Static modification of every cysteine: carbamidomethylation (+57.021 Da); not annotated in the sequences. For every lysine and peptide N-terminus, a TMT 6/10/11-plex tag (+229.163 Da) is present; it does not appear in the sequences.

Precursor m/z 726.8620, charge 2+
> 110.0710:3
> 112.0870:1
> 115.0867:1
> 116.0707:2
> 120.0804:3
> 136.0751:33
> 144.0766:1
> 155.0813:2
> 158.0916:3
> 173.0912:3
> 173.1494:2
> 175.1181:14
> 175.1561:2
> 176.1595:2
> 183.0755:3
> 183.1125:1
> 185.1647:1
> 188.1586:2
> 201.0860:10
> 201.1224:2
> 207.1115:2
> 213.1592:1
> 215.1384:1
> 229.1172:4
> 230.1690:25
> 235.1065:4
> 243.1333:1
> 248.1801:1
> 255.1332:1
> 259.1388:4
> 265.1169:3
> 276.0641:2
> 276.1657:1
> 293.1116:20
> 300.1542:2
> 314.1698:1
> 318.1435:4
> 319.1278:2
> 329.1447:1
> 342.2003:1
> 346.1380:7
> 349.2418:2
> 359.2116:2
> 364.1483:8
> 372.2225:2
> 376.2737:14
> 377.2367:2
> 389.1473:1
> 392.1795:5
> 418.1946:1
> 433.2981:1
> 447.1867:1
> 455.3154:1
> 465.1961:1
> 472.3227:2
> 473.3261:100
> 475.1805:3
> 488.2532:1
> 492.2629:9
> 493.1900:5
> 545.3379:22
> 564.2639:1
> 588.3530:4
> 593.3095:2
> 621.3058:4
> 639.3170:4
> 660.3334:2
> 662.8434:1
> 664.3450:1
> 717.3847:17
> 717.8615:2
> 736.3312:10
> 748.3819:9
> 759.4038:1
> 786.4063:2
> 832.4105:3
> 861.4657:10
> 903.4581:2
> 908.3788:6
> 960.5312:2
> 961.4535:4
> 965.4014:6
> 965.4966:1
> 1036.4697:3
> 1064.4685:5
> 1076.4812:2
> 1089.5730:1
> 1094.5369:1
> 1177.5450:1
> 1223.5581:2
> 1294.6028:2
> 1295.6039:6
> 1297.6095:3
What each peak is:
* 175.12 = y(1)
* 276.17 = y(2)
* 545.34 = y(5)
* 717.38 = y(7)
* 832.41 = y(8)
* 961.45 = y(9)
* 1076.48 = y(10)
* 377.24 = b(1)
* 492.26 = b(2)
* 621.31 = b(3)
* 736.33 = b(4)
* 908.38 = b(6)
* 965.40 = b(7)
* 1064.47 = b(8)
* 1177.55 = b(9)
* 158.09 = y(1)-NH3
* 259.14 = y(2)-NH3
* 372.22 = y(3)-NH3
* 349.24 = a(1)
* 593.31 = a(3)
* 1036.47 = a(8)
* 329.14 = int GDGV
* 112.09 = imm R-NH3
* 120.08 = imm F
* 230.17 = intact tag
Likeliest peptide: FDEN[Deamidated]GDGVITR, probability 99%
Elemental formula: C59[13C]4H98N15[15N]O23
Backbone bonds with an ion: 9 of 10
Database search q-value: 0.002
Protein: Uncharacterized protein (CHLRE_17g705000v5, A8IPQ9)
Residues: 557-567
Precursor neutral mass: 1451.709 Da

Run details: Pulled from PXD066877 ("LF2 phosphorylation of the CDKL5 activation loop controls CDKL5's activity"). Sample from Chlamydomonas reinhardtii. Conditions of this sample: method: TMT 6-plex, Q Exactive Plus. Peptides were generated by digestion with trypsin. Tandem mass spectra were obtained by HCD.